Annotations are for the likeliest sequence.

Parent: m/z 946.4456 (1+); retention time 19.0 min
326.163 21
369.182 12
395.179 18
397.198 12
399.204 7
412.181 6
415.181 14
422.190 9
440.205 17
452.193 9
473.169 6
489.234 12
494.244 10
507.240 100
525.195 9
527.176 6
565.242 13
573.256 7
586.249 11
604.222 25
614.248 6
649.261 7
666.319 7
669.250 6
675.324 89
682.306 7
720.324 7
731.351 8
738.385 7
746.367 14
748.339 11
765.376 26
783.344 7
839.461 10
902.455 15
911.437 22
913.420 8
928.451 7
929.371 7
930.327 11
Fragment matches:
ion	m/z
y4	507.240
y6	675.324
y7	746.367
b4	369.182
b5	440.205
b7	666.319
b8	765.376
y4-H2O	489.234
b5-H2O	422.190
precursor-H2O	928.451
PEV internal	326.163
First choice: AEAPAPEVY
Confidence in the match: 99%
Other contenders: none found
Chemical formula: C43H63N9O15 | Intensity explained: 52% | Cleavages seen: 6 of 8 | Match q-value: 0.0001 | Protein match: Transcription factor HES-4 (HES4, Q9HCC6) | Protein's organism: Homo sapiens | Neutral mass: 945.438 Da | Order not fixed by the main ion series: A1-E2, P6-E7

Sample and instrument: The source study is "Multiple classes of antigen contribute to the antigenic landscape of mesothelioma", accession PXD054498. Sample source (organism): Homo sapiens. Conditions of this sample: material: pleural effusion cells; clinical group: epithelioid malignant pleural mesothelioma; extract: HLA class I peptides (W6/32 immunoprecipitation). Peptides analyzed as is, no protease digest. The mass spectrometer used for acquisition was Bruker Daltonics timsTOF series.